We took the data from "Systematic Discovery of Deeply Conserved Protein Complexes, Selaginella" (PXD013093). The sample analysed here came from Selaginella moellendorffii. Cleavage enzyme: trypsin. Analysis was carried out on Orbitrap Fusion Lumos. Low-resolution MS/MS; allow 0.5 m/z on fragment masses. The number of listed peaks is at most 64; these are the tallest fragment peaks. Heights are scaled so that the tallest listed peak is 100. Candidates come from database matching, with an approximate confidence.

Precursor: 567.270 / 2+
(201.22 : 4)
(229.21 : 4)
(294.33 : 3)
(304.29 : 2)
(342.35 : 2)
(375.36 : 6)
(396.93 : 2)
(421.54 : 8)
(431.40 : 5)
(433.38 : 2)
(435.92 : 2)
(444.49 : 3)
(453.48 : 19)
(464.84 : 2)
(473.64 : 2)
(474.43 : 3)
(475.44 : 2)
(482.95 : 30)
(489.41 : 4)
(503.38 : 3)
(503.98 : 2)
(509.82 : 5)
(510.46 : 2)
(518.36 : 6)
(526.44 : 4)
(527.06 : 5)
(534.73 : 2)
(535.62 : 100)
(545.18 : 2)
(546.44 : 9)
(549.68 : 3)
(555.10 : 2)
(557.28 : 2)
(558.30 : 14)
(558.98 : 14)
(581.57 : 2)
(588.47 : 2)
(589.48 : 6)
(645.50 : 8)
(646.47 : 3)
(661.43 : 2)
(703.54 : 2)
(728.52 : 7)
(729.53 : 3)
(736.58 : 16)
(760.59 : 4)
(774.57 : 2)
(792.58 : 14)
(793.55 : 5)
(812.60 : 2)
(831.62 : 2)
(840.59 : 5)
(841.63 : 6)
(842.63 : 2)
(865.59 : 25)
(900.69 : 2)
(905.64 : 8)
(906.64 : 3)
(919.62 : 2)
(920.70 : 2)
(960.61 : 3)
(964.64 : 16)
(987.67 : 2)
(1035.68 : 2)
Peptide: DIIM(ox)VDHM(ox)K (confidence 99%)
Elemental formula: C47H80N12O16S2 | Monoisotopic mass: 1132.5257 Da | Intensity explained: 27% | Species: Selaginella moellendorffii | Measured neutral mass: 1132.525 Da | Order taken from the database: D1-I2
Peaks accounted for:
ion	m/z
a2	201.22
b2	229.21
y2	294.33
b3	342.35
y3	431.40
y7^2	453.48
b4	489.41
y4	546.44
parent-H2O^2	558.30
b5	588.47
y5	645.50
y5 iso1	646.47
b6	703.54
y6-H2O	774.57
y6	792.58
y6 iso1	793.55
b7	840.59
y7	905.64
y7 iso1	906.64
b8	987.67